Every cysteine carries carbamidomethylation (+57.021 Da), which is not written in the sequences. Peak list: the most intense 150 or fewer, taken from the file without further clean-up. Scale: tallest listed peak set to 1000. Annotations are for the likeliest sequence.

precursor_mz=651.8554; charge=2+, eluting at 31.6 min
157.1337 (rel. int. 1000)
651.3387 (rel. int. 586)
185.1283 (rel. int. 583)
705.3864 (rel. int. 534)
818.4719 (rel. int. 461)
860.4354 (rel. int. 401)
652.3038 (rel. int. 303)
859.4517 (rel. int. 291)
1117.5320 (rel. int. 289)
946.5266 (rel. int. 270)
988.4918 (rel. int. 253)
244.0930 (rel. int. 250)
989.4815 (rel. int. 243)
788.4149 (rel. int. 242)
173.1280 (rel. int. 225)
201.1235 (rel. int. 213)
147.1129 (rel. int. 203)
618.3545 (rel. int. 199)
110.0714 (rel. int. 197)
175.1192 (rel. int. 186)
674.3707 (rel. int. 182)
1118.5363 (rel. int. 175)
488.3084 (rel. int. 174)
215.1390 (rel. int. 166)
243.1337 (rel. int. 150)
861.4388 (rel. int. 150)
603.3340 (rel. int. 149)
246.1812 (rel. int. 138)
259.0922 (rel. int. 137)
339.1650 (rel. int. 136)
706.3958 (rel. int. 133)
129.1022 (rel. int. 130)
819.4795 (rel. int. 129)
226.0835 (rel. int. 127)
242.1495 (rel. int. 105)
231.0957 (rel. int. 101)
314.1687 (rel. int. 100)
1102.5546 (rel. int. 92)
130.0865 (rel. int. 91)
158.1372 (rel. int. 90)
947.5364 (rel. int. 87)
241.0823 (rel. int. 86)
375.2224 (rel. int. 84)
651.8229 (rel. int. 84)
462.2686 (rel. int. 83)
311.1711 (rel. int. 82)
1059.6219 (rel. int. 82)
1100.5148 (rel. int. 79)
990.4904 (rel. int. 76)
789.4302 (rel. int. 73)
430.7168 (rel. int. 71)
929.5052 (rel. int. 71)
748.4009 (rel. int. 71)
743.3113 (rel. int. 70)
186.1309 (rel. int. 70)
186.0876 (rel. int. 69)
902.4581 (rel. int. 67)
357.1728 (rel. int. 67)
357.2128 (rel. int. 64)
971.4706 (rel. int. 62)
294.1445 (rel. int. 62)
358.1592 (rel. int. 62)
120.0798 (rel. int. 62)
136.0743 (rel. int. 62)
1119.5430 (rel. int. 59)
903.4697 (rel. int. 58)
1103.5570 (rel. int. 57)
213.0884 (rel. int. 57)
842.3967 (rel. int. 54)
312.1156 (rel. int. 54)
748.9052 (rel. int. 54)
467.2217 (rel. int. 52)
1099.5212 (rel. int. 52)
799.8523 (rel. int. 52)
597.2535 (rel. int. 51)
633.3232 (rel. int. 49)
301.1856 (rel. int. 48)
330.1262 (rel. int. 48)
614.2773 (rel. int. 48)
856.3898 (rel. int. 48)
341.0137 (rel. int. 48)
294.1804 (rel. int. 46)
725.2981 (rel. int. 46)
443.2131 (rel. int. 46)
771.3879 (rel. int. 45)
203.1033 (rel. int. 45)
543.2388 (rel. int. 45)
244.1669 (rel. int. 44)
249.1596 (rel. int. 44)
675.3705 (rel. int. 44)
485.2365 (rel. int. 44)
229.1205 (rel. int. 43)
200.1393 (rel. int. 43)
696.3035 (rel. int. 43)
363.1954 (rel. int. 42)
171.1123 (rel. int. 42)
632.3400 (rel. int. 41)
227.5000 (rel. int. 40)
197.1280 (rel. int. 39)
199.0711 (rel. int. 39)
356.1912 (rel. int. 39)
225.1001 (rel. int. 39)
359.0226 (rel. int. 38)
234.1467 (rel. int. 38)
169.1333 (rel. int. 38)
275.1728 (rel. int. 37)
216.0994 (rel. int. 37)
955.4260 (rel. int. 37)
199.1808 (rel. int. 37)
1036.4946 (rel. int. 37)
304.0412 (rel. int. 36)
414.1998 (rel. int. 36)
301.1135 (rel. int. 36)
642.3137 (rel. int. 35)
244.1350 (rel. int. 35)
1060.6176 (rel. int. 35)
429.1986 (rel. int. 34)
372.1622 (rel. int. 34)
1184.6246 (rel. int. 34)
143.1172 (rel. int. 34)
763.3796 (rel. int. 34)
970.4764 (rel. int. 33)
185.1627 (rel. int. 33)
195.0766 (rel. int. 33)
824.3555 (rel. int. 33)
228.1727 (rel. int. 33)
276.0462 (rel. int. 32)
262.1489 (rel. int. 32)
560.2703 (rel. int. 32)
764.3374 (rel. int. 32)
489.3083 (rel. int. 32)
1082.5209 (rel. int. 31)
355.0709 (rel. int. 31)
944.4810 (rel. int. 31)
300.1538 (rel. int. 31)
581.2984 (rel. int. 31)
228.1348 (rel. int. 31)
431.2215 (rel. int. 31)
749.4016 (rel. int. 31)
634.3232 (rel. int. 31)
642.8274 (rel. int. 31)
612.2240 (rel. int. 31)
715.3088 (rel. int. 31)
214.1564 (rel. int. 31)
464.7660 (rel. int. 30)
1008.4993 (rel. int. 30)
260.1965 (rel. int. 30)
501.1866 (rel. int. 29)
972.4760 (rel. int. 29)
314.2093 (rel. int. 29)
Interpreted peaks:
175.12 → y1 +R
262.15 → y2 +S
363.20 → y3 +T
462.27 → y4 +V
618.35 → y6 +GV
705.39 → y7 +S
818.47 → y8 +L
946.53 → y9 +Q
1059.62 → y10 +L
244.09 → b2 +EN
357.17 → b3 +L
485.24 → b4 +Q
929.51 → y9-NH3
464.77 → y9-H2O 2+
226.08 → b2-H2O
339.17 → b3-H2O
467.22 → b4-H2O
581.30 → b5-NH3
216.10 → a2
356.19 → int(NLQ)
357.21 → int(LSGV)
706.40 → y7 iso1
819.48 → y8 iso1
947.54 → y9 iso1
1060.62 → y10 iso1
Assignment: ENLQLSGVVTSR 0.99
Molecular formula: C54H95N17O20
Mass error: +1.8 ppm
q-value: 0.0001
Protein: Ladinin 1 (LAD1, A0A3S5ZP82)
Location: 403-414
Species: Bos taurus
Stretches of unproven order: E1-N2, G7-V8

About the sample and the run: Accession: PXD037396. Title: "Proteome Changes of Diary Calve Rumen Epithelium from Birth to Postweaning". The analysed material came from Bos taurus. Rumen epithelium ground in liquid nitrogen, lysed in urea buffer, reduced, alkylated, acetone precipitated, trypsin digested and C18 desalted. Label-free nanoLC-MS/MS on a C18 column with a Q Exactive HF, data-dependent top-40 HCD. Sample details: strain: Holstein; material: rumen epithelium. Digestion was done with trypsin. Instrument = Q Exactive HF; fragmentation = HCD.